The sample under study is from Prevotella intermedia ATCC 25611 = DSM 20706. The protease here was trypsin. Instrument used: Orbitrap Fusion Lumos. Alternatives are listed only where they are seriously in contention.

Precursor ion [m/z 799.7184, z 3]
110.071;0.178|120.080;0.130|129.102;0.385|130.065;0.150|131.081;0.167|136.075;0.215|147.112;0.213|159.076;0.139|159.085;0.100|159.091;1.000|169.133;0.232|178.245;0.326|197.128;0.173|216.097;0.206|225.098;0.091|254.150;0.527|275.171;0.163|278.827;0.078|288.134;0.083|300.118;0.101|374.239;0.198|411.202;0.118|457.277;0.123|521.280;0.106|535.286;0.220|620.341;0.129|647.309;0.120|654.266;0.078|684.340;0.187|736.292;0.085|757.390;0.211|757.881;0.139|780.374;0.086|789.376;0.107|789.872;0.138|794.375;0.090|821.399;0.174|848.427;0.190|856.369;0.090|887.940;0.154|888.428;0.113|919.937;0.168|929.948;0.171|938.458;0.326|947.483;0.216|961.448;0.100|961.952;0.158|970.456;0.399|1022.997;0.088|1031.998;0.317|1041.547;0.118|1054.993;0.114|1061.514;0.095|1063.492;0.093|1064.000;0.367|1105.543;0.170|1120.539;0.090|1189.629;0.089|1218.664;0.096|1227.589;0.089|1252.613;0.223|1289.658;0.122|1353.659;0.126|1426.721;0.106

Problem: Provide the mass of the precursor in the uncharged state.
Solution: 2396.133 Da, from (m/z − 1.00728) × 3.

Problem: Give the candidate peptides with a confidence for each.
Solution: GTLWTNFSHTFGNLHYM(ox)VGAK [99%]

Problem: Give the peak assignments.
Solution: y1+ (147.112), y3+ (275.171), y4+ (374.239), y5+ (521.280), y6+ (684.340), y7+ (821.399), y7++ (411.202), y10+ (1105.543), y11+ (1252.613), y12+ (1353.659), y14++ (789.376), y16++ (919.937), y17++ (970.456), y18++ (1063.492), b2+ (159.076), y1-H2O+ (129.102), y5-CH4SO+ (457.277), y6-CH4SO+ (620.341), y10-CH4SO+ (1041.547), y12-CH4SO+ (1289.658), y13-CH4SO+ (1426.721), y16-CH4SO++ (887.940), y17-CH4SO++ (938.458), y17-H2O++ (961.448), y17-NH3++ (961.952), y18-NH3++ (1054.993), b3-H2O+ (254.150), b14-NH3++ (780.374), a2+ (131.081), int TN (216.097), int SH (225.098), int WT (288.134), imm. H (110.071), imm. F (120.080), imm. Y (136.075), imm. W (159.091), y14++ isotope (789.872)

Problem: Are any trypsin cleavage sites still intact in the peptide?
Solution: No.

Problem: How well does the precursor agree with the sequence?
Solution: The computed m/z is 799.7197; the error is therefore -1.6 ppm.